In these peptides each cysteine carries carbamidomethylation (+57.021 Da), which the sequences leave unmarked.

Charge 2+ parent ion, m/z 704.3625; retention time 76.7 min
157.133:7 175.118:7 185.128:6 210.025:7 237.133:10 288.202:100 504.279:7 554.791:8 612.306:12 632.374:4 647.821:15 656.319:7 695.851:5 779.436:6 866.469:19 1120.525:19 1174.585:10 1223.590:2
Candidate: IADNQSFKTDLR
Confidence: 0.99
Precursor mass error: -3.5 ppm | Explained intensity: 86% | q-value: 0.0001 | Protein match: Outer-membrane porin E (oprE, Q88R99) | Position in protein: 237-248 | Species: Pseudomonas putida | Measured neutral mass: 1406.710 Da | Residues whose order the peaks leave open: N4-Q5, T9-D10
Ion assignments: a2 157.13, y1 175.12, b2 185.13, y2 288.20, y4 504.28, y9 2+ 554.79, y10 2+ 612.31, y5 632.37, y11 2+ 647.82, p-NH3 2+ 695.85, y6 779.44, y7 866.47, b10 1120.53, y10 1223.59

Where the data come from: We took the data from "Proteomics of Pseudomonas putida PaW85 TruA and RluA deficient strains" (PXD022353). Organism of origin: Pseudomonas putida KT2440. Sample conditions: strain: PaW85 (KT2440 isogenic); material: whole cells; genotype: rluA deletion; medium: M9 glucose + casamino acids; time: mid-log phase. The proteins were cleaved with trypsin. Acquisition instrument: LTQ Orbitrap XL.